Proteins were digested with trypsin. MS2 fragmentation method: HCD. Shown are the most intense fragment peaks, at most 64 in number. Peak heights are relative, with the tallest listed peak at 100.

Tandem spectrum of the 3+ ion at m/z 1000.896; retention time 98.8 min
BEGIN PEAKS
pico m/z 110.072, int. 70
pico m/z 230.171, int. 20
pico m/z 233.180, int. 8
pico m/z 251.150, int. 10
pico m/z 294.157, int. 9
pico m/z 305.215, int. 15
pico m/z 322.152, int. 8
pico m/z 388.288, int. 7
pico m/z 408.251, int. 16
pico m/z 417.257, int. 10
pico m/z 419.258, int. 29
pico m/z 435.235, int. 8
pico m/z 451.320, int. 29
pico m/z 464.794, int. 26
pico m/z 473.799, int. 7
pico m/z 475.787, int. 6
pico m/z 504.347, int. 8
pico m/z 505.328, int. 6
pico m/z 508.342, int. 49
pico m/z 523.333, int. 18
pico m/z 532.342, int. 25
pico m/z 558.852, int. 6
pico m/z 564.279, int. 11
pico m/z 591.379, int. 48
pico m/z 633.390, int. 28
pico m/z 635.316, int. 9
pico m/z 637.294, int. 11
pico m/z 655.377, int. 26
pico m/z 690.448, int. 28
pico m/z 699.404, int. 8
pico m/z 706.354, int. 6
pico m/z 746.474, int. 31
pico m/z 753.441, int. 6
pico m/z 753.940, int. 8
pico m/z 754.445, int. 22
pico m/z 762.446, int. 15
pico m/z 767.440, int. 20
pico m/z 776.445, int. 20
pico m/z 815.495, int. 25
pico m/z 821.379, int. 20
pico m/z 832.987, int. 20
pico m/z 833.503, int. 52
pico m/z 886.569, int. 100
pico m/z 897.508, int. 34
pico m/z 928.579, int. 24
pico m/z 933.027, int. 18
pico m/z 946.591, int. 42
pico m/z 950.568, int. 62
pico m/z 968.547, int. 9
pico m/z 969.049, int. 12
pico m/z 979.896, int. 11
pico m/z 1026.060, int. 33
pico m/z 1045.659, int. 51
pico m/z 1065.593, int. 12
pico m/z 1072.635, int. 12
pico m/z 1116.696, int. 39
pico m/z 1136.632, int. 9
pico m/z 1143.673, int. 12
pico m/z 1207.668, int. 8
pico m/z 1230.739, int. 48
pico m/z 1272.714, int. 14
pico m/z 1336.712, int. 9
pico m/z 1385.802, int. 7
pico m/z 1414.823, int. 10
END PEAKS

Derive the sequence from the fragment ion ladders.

The neutral mass of the precursor (m/z 1000.896, 3+) is 2999.666 Da.

Reading the y ions from the C-terminus, with water plus a proton (19.018) as the start:
y1 451.320: +432.302 = K(+304.21)
y2 508.342: +57.022 = G
y3 655.377: +147.035 = M(+15.99)
y4 754.445: +99.068 = V
y6 950.568: +196.123 = tentatively P + V, order unknown
y7 1065.593: +115.025 = D
y8 1136.632: +71.039 = A
y9 1207.668: +71.036 = A
y10 1336.712: +129.044 = E
From: last y ion; to: whole peptide (MH+); difference: 1663.96 = unidentified residues

b ions, from the N-terminus, starting at a proton (1.007):
b1 419.258: +418.251 = N with the terminal +304.21
b2 532.342: +113.084 = L/I
b3 633.390: +101.048 = T
b4 746.474: +113.084 = L/I
b5 833.503: +87.029 = S
b6 946.591: +113.088 = L/I
b7 1045.659: +99.068 = V
b8 1116.696: +71.037 = A
b9 1230.739: +114.043 = N
b11 1414.823: +184.084 = tentatively P + S, order unknown

Given the precursor mass, the b ion at 1414.823 and the y ion at 1336.712 break bonds that are 250.15 apart: tentatively H + L/I, order unknown

That gives [+304.2071]-NLTLSLVAN(184.084 Da)(250.15 Da)EAAD(196.123 Da)VM[+15.9949]GK[+304.2071]; these steps do not settle the rest. Leu and Ile weigh the same, so both are written L.

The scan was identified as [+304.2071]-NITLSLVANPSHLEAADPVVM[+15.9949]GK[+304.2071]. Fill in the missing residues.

184.084 Da is PS, whose residues add up to 184.085.
250.15 Da is HL, whose residues add up to 250.143.
196.123 Da is PV, whose residues add up to 196.121.
The peptide's calculated mass is 2999.661 Da.

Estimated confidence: near certain, 99%
Annotated peaks: 886.569 -> y6-CH4SO; 110.072 -> Imm-H; 950.568 -> y6; 833.503 -> b5; 1045.659 -> b7; 508.342 -> y2; 1230.739 -> b9; 591.379 -> y3-CH4SO; 946.591 -> b6; 1116.696 -> b8; 897.508 -> b14++; 1026.060 -> b17++; 746.474 -> b4; 419.258 -> b1; 451.320 -> y1; 690.448 -> y4-CH4SO; 633.390 -> b3; 655.377 -> y3; 532.342 -> b2; 815.495 -> b5-H2O; 928.579 -> b6-H2O; 754.445 -> y4; 767.440 -> b12-H2O++; 832.987 -> b13++; 776.445 -> b12++; 933.027 -> b15++; 305.215 -> cleaved tag; 1272.714 -> y10-CH4SO; 1065.593 -> y7; 1143.673 -> y9-CH4SO; 1072.635 -> y8-CH4SO; 969.049 -> b16++ isotope; 564.279 -> internal PSHLE; 251.150 -> internal HL; 1414.823 -> b11; 1336.712 -> y10; 968.547 -> b16++; 1136.632 -> y8; 635.316 -> internal PSHLEA; 1207.668 -> y9; 322.152 -> internal PSH; 504.347 -> a2; 435.235 -> internal PSHL; 1385.802 -> y11-CH4SO; 475.787 -> y6++